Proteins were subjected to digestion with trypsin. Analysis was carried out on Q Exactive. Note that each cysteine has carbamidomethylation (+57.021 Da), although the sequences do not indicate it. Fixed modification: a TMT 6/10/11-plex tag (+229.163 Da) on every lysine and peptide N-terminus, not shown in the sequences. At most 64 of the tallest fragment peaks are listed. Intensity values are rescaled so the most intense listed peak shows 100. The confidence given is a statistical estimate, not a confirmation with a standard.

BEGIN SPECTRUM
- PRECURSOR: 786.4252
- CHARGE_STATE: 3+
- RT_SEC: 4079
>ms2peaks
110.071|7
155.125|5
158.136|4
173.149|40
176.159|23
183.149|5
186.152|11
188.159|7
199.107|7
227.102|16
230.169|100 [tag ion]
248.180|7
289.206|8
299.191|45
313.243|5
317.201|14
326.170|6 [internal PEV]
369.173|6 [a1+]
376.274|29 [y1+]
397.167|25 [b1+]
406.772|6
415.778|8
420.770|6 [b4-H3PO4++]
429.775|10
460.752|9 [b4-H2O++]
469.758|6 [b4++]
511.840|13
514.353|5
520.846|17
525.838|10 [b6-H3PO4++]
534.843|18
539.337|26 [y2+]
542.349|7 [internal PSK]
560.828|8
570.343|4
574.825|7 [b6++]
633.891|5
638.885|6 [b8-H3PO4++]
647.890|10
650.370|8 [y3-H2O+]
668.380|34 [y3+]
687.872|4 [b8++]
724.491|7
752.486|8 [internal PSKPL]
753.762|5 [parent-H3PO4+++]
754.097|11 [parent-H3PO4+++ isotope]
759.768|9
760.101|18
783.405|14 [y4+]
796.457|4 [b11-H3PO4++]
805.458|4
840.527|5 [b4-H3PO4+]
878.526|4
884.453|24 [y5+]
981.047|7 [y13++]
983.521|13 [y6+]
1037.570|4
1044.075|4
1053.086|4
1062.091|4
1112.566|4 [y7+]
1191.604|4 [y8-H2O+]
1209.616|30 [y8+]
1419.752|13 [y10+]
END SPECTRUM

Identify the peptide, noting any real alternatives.
S[Phospho]PSKPLPEVTDEYK
Probability: 98%

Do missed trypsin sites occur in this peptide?
Zero.

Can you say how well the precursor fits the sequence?
The calculated m/z is 786.4251, so the error is +0.1 ppm.

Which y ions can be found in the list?
y1, y2, y3, y4, y5, y6, y7, y8, y10 and y13.